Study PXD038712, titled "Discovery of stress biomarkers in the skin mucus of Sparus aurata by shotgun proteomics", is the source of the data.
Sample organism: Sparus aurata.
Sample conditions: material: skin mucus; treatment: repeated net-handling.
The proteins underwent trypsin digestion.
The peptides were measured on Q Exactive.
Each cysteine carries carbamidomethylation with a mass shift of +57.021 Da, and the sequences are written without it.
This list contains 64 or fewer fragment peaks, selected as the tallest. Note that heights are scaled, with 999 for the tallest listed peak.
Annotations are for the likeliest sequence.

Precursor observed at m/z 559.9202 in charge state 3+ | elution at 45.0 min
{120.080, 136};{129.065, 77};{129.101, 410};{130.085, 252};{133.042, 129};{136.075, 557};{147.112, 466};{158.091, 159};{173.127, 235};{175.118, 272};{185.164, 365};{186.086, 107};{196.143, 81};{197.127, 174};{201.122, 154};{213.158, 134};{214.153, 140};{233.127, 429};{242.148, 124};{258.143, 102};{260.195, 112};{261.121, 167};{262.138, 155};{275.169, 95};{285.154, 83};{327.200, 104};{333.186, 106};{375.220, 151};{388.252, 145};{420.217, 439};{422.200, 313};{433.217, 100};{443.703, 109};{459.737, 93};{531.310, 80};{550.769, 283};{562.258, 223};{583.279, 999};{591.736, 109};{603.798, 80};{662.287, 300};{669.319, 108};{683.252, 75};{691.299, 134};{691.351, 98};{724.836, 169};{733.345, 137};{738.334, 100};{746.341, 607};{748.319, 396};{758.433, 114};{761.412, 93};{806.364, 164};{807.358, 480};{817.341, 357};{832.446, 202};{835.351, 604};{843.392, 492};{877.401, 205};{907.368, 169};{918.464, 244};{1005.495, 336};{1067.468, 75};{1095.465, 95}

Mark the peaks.
ion	m/z
y(5)	583.279
y(6)	746.341
b(7)	835.351
Imm-Y	136.075
y(7)	843.392
a(7)	807.358
y(4)	420.217
int. PY-CO	233.127
b(6)	748.319
b(7)-H2O	817.341
y(7)^2+	422.200
y(1)	175.118
b(4)	562.258
int. PY	261.121
y(1)-NH3	158.091
Imm-F	120.080
b(5)	691.299
y(3)	333.186
b(3)	433.217
b(9)	1095.465
a(9)	1067.468

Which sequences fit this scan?
RFEEEGSPYYSSAR (very strong)
Looks chimeric with: ISCEQILQK, charge 2, m/z 559.80; its peaks: y(1) 147.112, b(2) 201.122, y(2) 275.169, y(3) 388.252, y(6) 758.433, y(7) 918.464, y(8) 1005.495